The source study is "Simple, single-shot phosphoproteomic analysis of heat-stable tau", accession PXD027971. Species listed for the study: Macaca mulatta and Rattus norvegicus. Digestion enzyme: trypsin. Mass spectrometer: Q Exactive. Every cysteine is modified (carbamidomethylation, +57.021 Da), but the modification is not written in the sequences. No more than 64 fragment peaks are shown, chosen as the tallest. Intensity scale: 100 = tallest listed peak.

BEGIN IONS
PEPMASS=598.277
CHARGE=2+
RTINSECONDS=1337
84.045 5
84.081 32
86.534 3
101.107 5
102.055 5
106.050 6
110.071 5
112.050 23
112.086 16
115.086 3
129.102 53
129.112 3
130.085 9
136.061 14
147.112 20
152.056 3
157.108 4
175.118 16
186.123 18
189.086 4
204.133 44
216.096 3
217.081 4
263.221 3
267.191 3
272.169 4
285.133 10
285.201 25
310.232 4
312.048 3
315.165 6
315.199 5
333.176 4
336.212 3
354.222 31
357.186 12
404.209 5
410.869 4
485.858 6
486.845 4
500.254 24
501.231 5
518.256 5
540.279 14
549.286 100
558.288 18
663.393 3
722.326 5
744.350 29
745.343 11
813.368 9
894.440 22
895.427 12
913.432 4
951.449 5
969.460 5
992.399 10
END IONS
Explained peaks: 147.112 [y1+ +K] | 204.133 [y2+ +G] | 333.176 [y3+ +E] | 404.209 [y4+ +A] | 518.256 [y5+ +N] | 744.350 [y7+ +PE] | 285.201 [b2+ +RK] | 992.399 [b8+] | 129.102 [y1-H2O+] | 130.085 [y1-NH3+] | 186.123 [y2-H2O+] | 315.165 [y3-H2O+] | 501.231 [y5-NH3+] | 813.368 [y8-H3PO4+] | 267.191 [b2-H2O+] | 354.222 [b3-H3PO4+] | 894.440 [b8-H3PO4+] | 951.449 [b9-H3PO4+] | 129.112 [a1+] | 549.286 [precursor-H3PO4++] | 84.045 [E-H2O immonium] | 84.081 [K-NH3 immonium] | 101.107 [K immonium] | 102.055 [E immonium] | 112.086 [R-NH3 immonium]
First choice: RKS[Phospho]PENAEGK (prob. 99%)
Modified residues: phosphorylation on S3
Formula: C45H79N16O20P
Calculated mass: 1194.5394 Da
Intensity explained: 66%
Bond coverage: 7 of 9
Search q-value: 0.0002
Organism: Rattus norvegicus
Neutral mass: 1194.539 Da